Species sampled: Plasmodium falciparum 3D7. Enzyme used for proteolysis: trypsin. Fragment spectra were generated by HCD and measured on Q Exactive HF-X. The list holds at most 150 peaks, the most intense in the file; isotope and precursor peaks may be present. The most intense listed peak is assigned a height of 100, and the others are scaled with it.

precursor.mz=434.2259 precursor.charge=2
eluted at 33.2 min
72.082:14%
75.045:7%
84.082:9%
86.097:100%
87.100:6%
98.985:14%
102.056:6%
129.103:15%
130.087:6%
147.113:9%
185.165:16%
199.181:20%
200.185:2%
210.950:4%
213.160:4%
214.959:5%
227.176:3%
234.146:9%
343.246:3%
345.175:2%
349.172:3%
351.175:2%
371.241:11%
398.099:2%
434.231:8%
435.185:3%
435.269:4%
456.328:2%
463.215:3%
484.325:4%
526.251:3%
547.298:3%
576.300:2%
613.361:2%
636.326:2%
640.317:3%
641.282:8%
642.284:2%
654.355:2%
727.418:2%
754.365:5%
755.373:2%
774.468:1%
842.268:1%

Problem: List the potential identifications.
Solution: LLDYESK
Assignment confidence: 0.98

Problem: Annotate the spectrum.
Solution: 147.113 [y(1)], 234.146 [y(2)], 526.251 [y(4)], 641.282 [y(5)], 754.365 [y(6)], 227.176 [b(2)], 129.103 [y(1)-H2O], 130.087 [y(1)-NH3], 345.175 [y(3)-H2O], 199.181 [a(2)], 434.231 [prec++], 84.082 [Imm-K-NH3], 86.097 [Imm-L/I], 102.056 [Imm-E], 87.100 [Imm-L/I M+1], 200.185 [a(2) M+1], 642.284 [y(5) M+1], 755.373 [y(6) M+1]

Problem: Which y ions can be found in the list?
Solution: y1, y2, y4, y5 and y6.